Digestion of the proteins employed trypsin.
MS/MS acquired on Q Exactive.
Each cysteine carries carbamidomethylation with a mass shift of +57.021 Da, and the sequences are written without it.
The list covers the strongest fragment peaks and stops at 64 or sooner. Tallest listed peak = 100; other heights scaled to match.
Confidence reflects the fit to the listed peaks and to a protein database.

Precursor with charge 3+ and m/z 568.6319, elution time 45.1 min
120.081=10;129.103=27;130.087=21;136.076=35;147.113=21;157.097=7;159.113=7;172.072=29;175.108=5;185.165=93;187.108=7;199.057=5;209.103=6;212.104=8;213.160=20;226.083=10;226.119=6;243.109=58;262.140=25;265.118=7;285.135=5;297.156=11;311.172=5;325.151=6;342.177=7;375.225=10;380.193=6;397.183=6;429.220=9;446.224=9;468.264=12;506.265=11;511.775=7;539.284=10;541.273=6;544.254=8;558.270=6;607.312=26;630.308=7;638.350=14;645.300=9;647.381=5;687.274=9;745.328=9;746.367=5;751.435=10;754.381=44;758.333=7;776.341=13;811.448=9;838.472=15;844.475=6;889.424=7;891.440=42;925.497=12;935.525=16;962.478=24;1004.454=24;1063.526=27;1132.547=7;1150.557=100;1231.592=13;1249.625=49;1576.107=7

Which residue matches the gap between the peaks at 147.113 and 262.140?
That is a gap of 115.027, so it matches aspartate (D) (residue mass 115.027).

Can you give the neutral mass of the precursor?
1702.874 Da, obtained as 3 × (m/z − 1.00728).

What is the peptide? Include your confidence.
IVNGAVSTAHFTMLDK, probability 99%

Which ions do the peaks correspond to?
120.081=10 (immonium F);129.103=27 (y1-H2O);130.087=21 (y1-NH3);136.076=35 (?);147.113=21 (y1);157.097=7 (?);159.113=7 (int. VS-CO);172.072=29 (int. NG);175.108=5 (?);185.165=93 (a2);187.108=7 (int. VS);199.057=5 (?);209.103=6 (int. AH);212.104=8 (?);213.160=20 (b2);226.083=10 (?);226.119=6 (?);243.109=58 (int. NGA);262.140=25 (y2);265.118=7 (?);285.135=5 (int. HF);297.156=11 (?);311.172=5 (?);325.151=6 (?);342.177=7 (int. VNGA);375.225=10 (y3);380.193=6 (?);397.183=6 (int. STAH);429.220=9 (?);446.224=9 (y7^2+);468.264=12 (?);506.265=11 (y4);511.775=7 (?);539.284=10 (?);541.273=6 (?);544.254=8 (?);558.270=6 (?);607.312=26 (y5);630.308=7 (?);638.350=14 (?);645.300=9 (?);647.381=5 (?);687.274=9 (?);745.328=9 (?);746.367=5 (y14^2+);751.435=10 (?);754.381=44 (y6);758.333=7 (?);776.341=13 (?);811.448=9 (?);838.472=15 (?);844.475=6 (?);889.424=7 (?);891.440=42 (y7);925.497=12 (?);935.525=16 (?);962.478=24 (y8);1004.454=24 (?);1063.526=27 (y9);1132.547=7 (y10-H2O);1150.557=100 (y10);1231.592=13 (?);1249.625=49 (y11);1576.107=7 (?)
Likely co-fragmented peptide: TTPSIVGFTSK (2+), giving y5 = 539.284 | y6 = 638.350 | y7 = 751.435 | y8 = 838.472 | y9 = 935.525